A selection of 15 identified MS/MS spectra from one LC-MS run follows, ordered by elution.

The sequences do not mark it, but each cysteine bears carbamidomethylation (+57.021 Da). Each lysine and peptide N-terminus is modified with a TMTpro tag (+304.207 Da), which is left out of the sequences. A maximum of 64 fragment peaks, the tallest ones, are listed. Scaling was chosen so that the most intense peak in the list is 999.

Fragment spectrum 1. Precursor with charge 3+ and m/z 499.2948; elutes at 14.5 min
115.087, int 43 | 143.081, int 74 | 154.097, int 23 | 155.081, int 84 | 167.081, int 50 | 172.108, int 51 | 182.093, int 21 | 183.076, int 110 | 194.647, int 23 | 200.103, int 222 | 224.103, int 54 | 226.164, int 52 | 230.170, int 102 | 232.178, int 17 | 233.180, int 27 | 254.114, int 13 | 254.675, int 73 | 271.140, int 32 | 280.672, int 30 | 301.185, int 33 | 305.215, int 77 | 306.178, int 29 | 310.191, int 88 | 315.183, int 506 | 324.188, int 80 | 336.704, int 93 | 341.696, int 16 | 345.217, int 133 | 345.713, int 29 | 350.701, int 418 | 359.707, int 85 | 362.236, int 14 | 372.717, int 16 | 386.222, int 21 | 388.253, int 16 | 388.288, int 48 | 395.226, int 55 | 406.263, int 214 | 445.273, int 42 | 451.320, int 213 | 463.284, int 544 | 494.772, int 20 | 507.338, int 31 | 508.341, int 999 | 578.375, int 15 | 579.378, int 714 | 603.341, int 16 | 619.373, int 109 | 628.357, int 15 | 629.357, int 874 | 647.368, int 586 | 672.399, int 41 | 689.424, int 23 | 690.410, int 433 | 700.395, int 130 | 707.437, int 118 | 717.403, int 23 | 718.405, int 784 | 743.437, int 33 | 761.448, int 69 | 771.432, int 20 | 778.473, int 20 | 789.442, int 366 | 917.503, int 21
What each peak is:
451.320  y1
226.164  y1++
508.341  y2
254.675  y2++
579.378  y3
707.437  y4
778.473  y5
406.263  b1
463.284  b2
647.368  b4
718.405  b5
789.442  b6
917.503  b7
689.424  y4-H2O
690.410  y4-NH3
345.713  y4-NH3++
761.448  y5-NH3
445.273  b2-H2O
629.357  b4-H2O
700.395  b5-H2O
771.432  b6-H2O
619.373  a4
115.087  internal AA-CO
143.081  internal AA
155.081  internal GP
172.108  internal AQ-CO
200.103  internal AQ
271.140  internal AAQ
305.215  tag ion
Call: TGPSAAQAGK, probability 99%
Mass error: -1.7 ppm; Share of listed intensity explained: 75%; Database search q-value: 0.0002

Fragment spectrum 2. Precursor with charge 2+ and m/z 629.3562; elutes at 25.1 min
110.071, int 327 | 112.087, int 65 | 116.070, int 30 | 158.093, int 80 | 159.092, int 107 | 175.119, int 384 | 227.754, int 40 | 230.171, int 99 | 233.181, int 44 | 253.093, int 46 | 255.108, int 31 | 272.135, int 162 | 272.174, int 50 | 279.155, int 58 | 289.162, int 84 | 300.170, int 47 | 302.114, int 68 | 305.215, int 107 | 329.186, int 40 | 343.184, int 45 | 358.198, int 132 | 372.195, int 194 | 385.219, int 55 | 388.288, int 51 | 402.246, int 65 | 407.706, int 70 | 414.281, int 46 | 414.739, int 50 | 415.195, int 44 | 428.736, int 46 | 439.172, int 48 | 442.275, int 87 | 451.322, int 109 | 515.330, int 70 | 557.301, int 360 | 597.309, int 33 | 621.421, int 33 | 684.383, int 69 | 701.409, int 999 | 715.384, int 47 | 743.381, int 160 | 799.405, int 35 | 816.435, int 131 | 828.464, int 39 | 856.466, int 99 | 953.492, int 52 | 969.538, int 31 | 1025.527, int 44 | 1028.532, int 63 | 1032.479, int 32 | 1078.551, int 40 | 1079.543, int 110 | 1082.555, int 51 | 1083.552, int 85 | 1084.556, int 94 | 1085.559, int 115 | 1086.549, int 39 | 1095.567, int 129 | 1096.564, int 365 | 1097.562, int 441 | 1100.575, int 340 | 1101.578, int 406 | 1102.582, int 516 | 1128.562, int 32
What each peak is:
175.119  y1
289.162  y2
402.246  y3
515.330  y4
701.409  y5
816.435  y6
442.275  b1
557.301  b2
743.381  b3
856.466  b4
428.736  b4++
158.093  y1-NH3
272.135  y2-NH3
385.219  y3-NH3
684.383  y5-NH3
799.405  y6-NH3
414.281  a1
715.384  a3
828.464  a4
272.174  internal WI-CO
300.170  internal WI
302.114  internal DW
415.195  internal DWI
110.071  imm. H
112.087  imm. R-NH3
159.092  imm. W
305.215  tag ion
Call: HDWIINR, probability 99%
Mass error: +2.2 ppm; Share of listed intensity explained: 48%; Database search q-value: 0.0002

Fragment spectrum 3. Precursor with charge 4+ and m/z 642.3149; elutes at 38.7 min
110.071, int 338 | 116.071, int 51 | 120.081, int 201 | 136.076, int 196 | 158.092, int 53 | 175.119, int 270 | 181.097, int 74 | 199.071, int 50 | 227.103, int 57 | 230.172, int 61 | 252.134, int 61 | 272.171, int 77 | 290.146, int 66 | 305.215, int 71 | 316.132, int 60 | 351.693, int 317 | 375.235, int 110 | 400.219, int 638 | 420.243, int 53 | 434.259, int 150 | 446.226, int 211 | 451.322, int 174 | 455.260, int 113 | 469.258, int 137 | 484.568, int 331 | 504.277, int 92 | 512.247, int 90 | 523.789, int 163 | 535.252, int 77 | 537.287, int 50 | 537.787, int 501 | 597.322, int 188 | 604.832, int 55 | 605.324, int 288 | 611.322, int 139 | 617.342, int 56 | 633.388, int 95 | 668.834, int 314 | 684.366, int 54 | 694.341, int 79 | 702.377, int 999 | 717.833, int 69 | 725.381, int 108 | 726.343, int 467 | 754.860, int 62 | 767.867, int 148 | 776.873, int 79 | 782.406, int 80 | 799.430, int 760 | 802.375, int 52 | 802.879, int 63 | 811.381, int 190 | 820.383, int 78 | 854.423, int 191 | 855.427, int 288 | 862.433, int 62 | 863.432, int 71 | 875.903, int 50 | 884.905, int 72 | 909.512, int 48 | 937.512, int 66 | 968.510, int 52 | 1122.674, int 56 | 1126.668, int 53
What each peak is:
175.119  y1
375.235  y3
504.277  y4
605.324  y5
702.377  y6
351.693  y6++
799.430  y7
400.219  y7++
158.092  y1-NH3
684.366  y6-H2O
782.406  y7-NH3
767.867  b10-NH3++
811.381  b11-NH3++
875.903  b12-NH3++
227.103  internal EP
110.071  imm. H
120.081  imm. F
305.215  tag ion
Call: NRDFVHFDDTSEPPTETVR, probability 90%
Mass error: -4.5 ppm; Share of listed intensity explained: 46%; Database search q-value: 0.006

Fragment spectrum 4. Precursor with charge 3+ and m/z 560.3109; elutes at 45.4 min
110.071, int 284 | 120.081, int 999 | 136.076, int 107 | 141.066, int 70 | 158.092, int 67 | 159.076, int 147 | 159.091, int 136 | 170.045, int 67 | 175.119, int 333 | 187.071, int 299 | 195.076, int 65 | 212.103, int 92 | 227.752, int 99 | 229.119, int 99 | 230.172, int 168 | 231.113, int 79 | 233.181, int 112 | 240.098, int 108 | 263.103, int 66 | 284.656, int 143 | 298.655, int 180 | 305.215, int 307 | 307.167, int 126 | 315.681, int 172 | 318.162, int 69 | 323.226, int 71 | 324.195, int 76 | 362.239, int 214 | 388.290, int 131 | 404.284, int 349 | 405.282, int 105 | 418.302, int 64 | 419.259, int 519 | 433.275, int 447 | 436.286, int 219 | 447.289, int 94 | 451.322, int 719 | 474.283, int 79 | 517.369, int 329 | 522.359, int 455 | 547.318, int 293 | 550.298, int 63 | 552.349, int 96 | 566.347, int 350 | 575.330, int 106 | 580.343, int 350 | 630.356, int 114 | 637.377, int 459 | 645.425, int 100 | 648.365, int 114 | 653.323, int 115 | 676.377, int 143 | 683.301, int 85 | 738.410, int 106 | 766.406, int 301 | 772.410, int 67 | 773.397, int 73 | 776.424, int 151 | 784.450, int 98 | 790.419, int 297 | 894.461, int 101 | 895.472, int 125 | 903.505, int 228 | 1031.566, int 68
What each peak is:
175.119  y1
474.283  y3
575.330  y4
676.377  y5
790.419  y6
903.505  y7
1031.566  y8
419.259  b1
547.318  b2
648.365  b3
776.424  b4
158.092  y1-NH3
772.410  y6-H2O
773.397  y6-NH3
630.356  b3-H2O
159.091  imm. W
305.215  tag ion
Call: NQTQLNTTWLR, probability 99%
Mass error: -0.9 ppm; Share of listed intensity explained: 25%; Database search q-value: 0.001

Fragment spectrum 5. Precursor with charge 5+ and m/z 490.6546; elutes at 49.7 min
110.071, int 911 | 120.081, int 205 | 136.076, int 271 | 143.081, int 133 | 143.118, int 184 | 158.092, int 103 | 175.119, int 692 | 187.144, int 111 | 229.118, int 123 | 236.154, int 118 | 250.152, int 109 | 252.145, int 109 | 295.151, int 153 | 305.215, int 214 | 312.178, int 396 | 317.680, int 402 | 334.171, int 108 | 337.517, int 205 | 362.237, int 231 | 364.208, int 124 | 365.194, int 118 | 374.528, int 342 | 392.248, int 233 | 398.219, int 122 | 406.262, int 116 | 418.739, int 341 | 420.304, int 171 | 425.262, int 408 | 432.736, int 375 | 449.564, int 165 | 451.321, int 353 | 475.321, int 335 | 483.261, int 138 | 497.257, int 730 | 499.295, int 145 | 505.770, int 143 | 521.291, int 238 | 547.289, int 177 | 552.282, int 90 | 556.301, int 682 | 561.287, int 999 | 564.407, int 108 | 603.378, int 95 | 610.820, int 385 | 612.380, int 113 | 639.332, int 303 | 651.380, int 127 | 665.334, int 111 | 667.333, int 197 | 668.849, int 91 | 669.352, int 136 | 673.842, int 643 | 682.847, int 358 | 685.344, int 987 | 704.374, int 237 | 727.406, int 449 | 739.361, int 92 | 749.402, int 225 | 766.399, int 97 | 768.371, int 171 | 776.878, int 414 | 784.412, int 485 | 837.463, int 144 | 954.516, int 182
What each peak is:
175.119  y1
312.178  y2
425.262  y3
556.301  y4
685.344  y5
229.118  y5+++
784.412  y6
954.516  y8
362.237  b1
499.295  b2
250.152  b2++
612.380  b3
727.406  b4
364.208  b4++
432.736  b5++
497.257  b6++
561.287  b7++
374.528  b7+++
610.820  b8++
639.332  b9++
682.847  b10++
776.878  b12++
158.092  y1-NH3
295.151  y2-NH3
667.333  y5-H2O
334.171  y5-H2O++
766.399  y6-H2O
552.282  b7-H2O++
673.842  b10-H2O++
739.361  b11-H2O++
768.371  b12-NH3++
110.071  imm. H
305.215  tag ion
Call: GHLDHEQVGSMGLVEMLHR, probability 99%
Mass error: +1.6 ppm; Share of listed intensity explained: 68%; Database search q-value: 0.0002

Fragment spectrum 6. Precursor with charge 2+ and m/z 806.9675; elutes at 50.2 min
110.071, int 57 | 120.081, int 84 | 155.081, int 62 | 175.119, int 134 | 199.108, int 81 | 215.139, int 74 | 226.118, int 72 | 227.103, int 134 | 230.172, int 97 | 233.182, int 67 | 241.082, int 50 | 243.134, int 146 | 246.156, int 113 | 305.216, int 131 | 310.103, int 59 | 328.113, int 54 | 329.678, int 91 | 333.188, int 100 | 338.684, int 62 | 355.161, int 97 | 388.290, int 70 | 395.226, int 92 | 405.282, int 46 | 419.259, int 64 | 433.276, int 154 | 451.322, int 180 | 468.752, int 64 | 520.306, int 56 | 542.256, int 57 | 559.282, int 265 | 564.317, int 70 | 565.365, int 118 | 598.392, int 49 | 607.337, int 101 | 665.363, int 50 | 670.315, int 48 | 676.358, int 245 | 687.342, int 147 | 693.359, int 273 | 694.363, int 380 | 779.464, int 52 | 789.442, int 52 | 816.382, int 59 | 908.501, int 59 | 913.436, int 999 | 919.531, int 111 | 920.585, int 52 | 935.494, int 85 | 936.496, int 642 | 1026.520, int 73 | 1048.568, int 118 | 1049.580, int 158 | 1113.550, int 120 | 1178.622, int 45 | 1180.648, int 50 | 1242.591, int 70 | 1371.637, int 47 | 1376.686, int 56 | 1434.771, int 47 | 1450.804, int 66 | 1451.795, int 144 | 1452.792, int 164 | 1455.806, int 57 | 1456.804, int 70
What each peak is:
451.322  y1
565.365  y2
920.585  y5
1180.648  y7
433.276  b1
564.317  b2
693.359  b3
919.531  b5
1048.568  b6
405.282  a1
665.363  a3
305.216  tag ion
Call: QMELLENK, probability 99%
Mass error: +3.3 ppm; Share of listed intensity explained: 18%; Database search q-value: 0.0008
Probable second peptide in the scan: NTSSLELEESLPEQPETGR [z=3] - y1 175.119, y3 333.188, b2 520.306, y5 559.282, b3 607.337, y6 687.342, y8 913.436, b6 936.496, y9 1026.520, b7 1049.580, b8 1178.622, y12 1371.637

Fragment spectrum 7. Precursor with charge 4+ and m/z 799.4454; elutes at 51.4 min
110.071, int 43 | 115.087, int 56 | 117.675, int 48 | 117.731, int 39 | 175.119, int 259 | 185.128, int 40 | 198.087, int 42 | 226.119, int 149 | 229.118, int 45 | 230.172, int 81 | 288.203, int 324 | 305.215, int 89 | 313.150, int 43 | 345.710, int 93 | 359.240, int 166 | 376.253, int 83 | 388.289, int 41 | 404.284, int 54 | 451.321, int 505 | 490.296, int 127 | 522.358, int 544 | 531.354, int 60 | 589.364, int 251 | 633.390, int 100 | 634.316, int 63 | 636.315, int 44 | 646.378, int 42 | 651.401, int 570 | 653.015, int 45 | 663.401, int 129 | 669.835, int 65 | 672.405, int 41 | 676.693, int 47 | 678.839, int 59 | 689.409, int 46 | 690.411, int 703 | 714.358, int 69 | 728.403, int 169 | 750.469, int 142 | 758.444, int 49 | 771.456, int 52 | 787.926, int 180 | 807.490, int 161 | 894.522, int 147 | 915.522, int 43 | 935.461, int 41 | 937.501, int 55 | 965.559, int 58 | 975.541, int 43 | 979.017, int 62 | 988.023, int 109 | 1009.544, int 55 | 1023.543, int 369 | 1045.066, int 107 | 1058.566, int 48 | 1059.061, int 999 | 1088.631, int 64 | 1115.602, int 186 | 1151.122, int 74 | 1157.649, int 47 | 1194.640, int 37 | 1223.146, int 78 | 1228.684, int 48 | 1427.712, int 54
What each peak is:
451.321  y1
522.358  y2
651.401  y3
750.469  y4
807.490  y5
894.522  y6
965.559  y7
376.253  b1
490.296  b2
589.364  b3
690.411  b4
915.522  b6
787.926  b12++
937.501  b15++
988.023  b16++
1023.543  b17++
1059.061  b18++
1115.602  b19++
1151.122  b20++
1194.640  b21++
1223.146  b22++
633.390  y3-H2O
672.405  b4-H2O
979.017  b16-H2O++
185.128  internal AL
226.119  internal PQ
229.118  internal VE
313.150  internal PQS
305.215  tag ion
Call: ANVTPQSSSELRPTTTAALASGVEAK, probability 99%
Mass error: +2.7 ppm; Share of listed intensity explained: 69%; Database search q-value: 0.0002

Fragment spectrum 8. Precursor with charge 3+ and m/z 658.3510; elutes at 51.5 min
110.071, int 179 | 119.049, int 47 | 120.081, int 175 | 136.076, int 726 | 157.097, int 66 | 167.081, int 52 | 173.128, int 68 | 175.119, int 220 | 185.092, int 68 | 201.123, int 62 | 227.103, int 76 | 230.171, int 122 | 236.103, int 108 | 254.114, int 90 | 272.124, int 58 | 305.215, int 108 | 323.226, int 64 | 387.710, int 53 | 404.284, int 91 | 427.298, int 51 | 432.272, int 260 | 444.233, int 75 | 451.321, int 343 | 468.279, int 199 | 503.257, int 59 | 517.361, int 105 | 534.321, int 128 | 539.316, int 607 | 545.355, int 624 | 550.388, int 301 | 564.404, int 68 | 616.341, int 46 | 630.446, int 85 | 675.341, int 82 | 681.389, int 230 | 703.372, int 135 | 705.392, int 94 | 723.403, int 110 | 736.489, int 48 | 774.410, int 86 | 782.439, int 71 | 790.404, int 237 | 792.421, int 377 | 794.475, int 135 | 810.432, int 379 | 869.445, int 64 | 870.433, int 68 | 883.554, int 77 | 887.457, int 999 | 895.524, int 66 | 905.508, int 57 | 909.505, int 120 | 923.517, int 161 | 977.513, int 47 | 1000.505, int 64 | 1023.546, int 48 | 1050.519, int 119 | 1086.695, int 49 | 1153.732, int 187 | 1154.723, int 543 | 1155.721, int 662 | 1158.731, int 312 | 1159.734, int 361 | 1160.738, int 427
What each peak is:
175.119  y1
503.257  y4
616.341  y5
703.372  y6
790.404  y7
887.457  y8
444.233  y8++
1050.519  y9
468.279  b1
539.316  b2
723.403  b4
810.432  b5
923.517  b6
869.445  y8-H2O
870.433  y8-NH3
705.392  b4-H2O
792.421  b5-H2O
905.508  b6-H2O
782.439  a5
895.524  a6
157.097  internal PS-CO
167.081  internal PS-H2O
173.128  internal SL-CO
185.092  internal PS
201.123  internal SL
254.114  internal PSS-H2O
272.124  internal PSS
136.076  imm. Y
305.215  tag ion
Call: YAPSSLYPSSLQAER, probability 99%
Mass error: +4.3 ppm; Share of listed intensity explained: 46%; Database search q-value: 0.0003

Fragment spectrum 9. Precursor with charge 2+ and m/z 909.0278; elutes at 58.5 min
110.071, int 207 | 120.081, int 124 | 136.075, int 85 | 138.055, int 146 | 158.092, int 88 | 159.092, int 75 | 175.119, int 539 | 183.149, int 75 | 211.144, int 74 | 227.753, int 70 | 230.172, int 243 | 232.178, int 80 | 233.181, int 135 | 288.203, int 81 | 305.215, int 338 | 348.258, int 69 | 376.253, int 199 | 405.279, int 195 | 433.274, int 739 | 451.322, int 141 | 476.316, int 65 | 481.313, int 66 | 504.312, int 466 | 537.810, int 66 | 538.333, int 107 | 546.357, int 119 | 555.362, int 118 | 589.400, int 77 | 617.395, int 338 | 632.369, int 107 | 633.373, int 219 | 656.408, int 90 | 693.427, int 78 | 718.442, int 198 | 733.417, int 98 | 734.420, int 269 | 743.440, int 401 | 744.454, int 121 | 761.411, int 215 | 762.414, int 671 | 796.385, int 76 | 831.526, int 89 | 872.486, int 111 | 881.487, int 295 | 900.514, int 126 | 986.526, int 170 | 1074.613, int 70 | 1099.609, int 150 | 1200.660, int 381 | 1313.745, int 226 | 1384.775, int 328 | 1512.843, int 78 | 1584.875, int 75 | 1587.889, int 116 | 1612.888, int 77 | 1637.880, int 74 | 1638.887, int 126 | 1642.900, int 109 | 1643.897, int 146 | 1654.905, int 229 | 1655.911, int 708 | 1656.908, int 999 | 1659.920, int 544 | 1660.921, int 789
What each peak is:
175.119  y1
288.203  y2
555.362  y5
656.408  y6
743.440  y7
872.486  y8
986.526  y9
1099.609  y10
1200.660  y11
1313.745  y12
1384.775  y13
433.274  b1
504.312  b2
617.395  b3
718.442  b4
831.526  b5
1074.613  b7
158.092  y1-NH3
481.313  y4-NH3
538.333  y5-NH3
405.279  a1
476.316  a2
589.400  a3
900.514  p-NH3++
305.215  tag ion
Call: QAITLNESTGPLLR, probability 99%
Mass error: +1.7 ppm; Share of listed intensity explained: 41%; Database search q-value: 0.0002

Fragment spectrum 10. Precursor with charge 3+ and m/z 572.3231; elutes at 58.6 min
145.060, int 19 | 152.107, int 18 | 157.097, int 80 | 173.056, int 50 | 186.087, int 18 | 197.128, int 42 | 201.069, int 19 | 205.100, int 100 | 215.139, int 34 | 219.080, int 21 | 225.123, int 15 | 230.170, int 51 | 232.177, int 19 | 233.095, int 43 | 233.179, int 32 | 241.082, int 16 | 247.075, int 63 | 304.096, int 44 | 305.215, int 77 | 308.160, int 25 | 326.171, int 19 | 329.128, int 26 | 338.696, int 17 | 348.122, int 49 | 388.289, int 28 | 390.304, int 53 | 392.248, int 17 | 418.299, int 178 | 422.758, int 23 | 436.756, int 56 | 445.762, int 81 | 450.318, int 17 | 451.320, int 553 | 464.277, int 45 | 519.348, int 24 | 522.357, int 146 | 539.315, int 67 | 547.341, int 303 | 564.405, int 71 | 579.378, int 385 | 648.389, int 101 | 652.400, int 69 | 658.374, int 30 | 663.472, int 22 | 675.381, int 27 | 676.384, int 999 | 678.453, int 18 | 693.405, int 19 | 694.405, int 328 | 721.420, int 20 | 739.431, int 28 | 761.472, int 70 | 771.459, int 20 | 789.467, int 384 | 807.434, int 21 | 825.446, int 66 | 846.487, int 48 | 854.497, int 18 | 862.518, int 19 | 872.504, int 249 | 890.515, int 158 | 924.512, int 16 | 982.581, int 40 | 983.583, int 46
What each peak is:
451.320  y1
522.357  y2
579.378  y3
694.405  y4
825.446  y5
418.299  b1
547.341  b2
676.384  b3
789.467  b4
890.515  b5
807.434  y5-H2O
658.374  b3-H2O
771.459  b4-H2O
872.504  b5-H2O
390.304  a1
519.348  a2
648.389  a3
761.472  a4
862.518  a5
145.060  internal DG-CO
173.056  internal DG
197.128  internal LT-H2O
205.100  internal TM-CO
215.139  internal LT
219.080  internal MD-CO
233.095  internal TM
247.075  internal MD
304.096  internal MDG
348.122  internal TMD
305.215  tag ion
Call: LEELTMDGAK, probability 99%
Mass error: +0.4 ppm; Share of listed intensity explained: 80%; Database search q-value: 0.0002

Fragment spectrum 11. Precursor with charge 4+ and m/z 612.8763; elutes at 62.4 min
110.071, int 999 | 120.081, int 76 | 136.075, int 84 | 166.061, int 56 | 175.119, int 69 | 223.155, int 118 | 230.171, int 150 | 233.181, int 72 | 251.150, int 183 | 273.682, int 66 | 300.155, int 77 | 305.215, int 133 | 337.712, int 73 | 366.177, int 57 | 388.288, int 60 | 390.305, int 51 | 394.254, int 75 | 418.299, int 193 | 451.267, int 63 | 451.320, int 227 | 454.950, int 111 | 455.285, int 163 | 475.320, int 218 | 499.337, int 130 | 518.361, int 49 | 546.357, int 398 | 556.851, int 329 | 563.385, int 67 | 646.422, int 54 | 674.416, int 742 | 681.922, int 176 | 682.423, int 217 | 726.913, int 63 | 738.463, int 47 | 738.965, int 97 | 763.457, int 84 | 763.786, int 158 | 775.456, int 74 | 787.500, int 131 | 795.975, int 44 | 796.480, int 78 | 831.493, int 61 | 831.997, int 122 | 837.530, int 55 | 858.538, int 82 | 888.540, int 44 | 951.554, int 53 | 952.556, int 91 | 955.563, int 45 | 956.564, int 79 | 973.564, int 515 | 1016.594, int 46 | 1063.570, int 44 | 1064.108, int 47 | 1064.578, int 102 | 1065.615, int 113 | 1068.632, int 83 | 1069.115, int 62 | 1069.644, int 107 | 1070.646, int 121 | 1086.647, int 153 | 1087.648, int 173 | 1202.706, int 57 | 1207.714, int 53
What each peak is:
451.320  y1
499.337  y3++
556.851  y4++
681.922  y6++
454.950  y6+++
738.463  y7++
795.975  y8++
831.493  y9++
418.299  b1
475.320  b2
546.357  b3
674.416  b4
787.500  b5
858.538  b6
973.564  b7
1086.647  b8
1068.632  b8-H2O
390.305  a1
518.361  a3
646.422  a4
223.155  internal LH-CO
251.150  internal LH
300.155  internal LAD
366.177  internal DLH
110.071  imm. H
305.215  tag ion
455.285  y6+++ isotope
682.423  y6++ isotope
796.480  y8++ isotope
831.997  y9++ isotope
1069.644  b8-H2O isotope
1070.646  b8-H2O 2nd isotope
1087.648  b8 isotope
Call: LGAQLADLHLDNKK, probability 99%
Mass error: +3.2 ppm; Share of listed intensity explained: 74%; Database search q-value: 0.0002

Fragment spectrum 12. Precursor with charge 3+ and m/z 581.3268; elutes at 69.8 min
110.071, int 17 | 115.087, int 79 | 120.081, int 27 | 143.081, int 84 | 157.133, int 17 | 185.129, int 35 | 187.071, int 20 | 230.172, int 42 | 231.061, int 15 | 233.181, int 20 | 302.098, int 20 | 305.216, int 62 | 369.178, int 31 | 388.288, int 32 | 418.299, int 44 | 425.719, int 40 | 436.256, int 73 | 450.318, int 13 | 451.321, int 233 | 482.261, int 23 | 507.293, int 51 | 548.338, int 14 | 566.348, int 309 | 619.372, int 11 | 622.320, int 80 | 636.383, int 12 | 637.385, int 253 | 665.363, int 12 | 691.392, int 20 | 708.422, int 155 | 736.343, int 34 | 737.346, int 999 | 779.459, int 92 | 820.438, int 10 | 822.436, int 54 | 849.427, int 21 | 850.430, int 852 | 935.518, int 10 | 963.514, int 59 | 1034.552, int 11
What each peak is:
451.321  y1
566.348  y2
637.385  y3
708.422  y4
779.459  y5
436.256  b1
507.293  b2
622.320  b3
737.346  b4
850.430  b5
963.514  b6
1034.552  b7
548.338  y2-H2O
619.372  y3-H2O
691.392  y4-NH3
822.436  a5
935.518  a6
115.087  internal AA-CO
143.081  internal AA
157.133  internal LA-CO
185.129  internal LA
187.071  internal AD
231.061  internal DD
302.098  internal ADD
305.216  tag ion
Call: MADDLLAAADK, probability 99%
Mass error: +0.5 ppm; Share of listed intensity explained: 91%; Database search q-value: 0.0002

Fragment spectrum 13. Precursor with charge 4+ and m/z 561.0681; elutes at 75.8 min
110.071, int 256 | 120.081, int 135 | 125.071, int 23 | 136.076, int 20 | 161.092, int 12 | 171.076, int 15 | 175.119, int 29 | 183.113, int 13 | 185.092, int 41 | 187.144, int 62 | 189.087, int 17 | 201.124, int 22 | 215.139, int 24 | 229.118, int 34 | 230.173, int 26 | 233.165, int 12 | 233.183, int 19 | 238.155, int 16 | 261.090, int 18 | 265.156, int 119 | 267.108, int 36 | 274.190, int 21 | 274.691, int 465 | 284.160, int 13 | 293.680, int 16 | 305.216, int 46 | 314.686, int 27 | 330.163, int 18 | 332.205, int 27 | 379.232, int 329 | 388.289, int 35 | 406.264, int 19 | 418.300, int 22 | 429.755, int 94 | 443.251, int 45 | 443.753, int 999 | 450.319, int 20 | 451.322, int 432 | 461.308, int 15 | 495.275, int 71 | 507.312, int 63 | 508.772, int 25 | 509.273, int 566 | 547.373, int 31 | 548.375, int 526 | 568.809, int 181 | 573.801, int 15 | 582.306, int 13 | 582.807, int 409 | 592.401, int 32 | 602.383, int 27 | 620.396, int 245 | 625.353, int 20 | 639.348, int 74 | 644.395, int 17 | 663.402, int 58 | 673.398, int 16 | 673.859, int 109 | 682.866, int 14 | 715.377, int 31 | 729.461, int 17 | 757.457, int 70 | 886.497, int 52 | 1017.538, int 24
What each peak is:
451.322  y1
548.375  y2
274.691  y2++
663.402  y3
332.205  y3++
406.264  b1
507.312  b2
620.396  b3
757.457  b4
379.232  b4++
886.497  b5
443.753  b5++
1017.538  b6
509.273  b6++
582.807  b7++
639.348  b8++
682.866  b9++
602.383  b3-H2O
573.801  b7-H2O++
673.859  b9-H2O++
592.401  a3
729.461  a4
161.092  internal ST-CO
171.076  internal ST-H2O
183.113  internal LS-H2O
187.144  internal TI-CO
189.087  internal ST
201.124  internal LS
215.139  internal TI
229.118  internal LD
261.090  internal EM
267.108  internal HE
110.071  imm. H
120.081  imm. F
305.216  tag ion
Call: TTIHEMFLSTLDPK, probability 99%
Mass error: +2.7 ppm; Share of listed intensity explained: 84%; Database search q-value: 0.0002

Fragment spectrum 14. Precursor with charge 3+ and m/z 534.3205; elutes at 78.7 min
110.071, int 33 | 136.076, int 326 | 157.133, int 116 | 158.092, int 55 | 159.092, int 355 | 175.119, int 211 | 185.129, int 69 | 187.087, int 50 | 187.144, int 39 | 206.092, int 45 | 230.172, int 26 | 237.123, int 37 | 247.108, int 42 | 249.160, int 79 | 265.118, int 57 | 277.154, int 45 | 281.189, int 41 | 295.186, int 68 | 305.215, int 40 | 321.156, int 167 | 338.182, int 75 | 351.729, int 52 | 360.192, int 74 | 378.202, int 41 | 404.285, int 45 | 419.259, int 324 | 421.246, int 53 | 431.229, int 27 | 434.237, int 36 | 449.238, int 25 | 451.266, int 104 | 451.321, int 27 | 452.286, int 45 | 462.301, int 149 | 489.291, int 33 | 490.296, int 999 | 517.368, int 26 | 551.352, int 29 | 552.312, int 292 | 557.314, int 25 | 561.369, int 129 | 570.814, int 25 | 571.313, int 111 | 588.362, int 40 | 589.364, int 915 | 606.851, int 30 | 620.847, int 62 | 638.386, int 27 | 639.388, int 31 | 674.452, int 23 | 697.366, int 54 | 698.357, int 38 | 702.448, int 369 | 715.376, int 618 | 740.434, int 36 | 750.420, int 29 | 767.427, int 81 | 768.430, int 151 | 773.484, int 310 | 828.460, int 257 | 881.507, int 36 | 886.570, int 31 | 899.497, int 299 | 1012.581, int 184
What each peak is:
175.119  y1
338.182  y2
451.266  y3
552.312  y4
715.376  y5
828.460  y6
899.497  y7
1012.581  y8
419.259  b1
490.296  b2
589.364  b3
702.448  b4
773.484  b5
886.570  b6
158.092  y1-NH3
321.156  y2-NH3
434.237  y3-NH3
697.366  y5-H2O
698.357  y5-NH3
462.301  a2
561.369  a3
674.452  a4
157.133  internal LA-CO
185.129  internal LA
237.123  internal YT-CO
247.108  internal YT-H2O
249.160  internal IY-CO
265.118  internal YT
277.154  internal IY
360.192  internal IYT-H2O
378.202  internal IYT
449.238  internal AIYT
136.076  imm. Y
305.215  tag ion
Call: NAVLAIYTIYR, probability 99%
Mass error: +5.5 ppm; Share of listed intensity explained: 80%; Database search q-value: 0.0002

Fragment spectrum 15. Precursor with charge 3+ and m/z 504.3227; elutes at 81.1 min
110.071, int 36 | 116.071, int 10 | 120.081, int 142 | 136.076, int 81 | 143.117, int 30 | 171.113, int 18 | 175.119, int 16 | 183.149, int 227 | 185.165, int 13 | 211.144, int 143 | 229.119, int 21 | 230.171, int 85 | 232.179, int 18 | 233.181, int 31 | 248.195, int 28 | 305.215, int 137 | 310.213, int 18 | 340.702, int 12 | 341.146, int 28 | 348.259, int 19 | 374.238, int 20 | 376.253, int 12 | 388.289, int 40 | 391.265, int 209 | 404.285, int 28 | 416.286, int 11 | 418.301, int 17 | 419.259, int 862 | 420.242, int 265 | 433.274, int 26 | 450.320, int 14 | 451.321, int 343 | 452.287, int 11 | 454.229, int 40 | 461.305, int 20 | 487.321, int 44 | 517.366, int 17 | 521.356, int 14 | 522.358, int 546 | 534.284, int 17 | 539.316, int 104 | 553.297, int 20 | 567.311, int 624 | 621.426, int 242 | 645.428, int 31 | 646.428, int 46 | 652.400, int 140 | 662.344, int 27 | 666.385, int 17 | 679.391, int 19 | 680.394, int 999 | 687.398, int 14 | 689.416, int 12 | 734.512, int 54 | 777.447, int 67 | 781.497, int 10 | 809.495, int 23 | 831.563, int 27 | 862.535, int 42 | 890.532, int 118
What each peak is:
451.321  y1
522.358  y2
621.426  y3
734.512  y4
831.563  y5
416.286  y5++
420.242  b1
567.311  b2
680.394  b3
777.447  b4
890.532  b5
539.316  a2
652.400  a3
862.535  a5
143.117  internal VA-CO
171.113  internal VA
183.149  internal LP-CO
211.144  internal LP
310.213  internal PLV
120.081  imm. F
305.215  tag ion
Call: DFLPLVAK, probability 99%
Mass error: +3.1 ppm; Share of listed intensity explained: 68%; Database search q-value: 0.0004

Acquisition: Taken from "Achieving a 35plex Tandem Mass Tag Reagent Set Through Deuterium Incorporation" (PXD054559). The sample is from Homo sapiens. Proteins were cut into peptides with trypsin. Fragmented by HCD.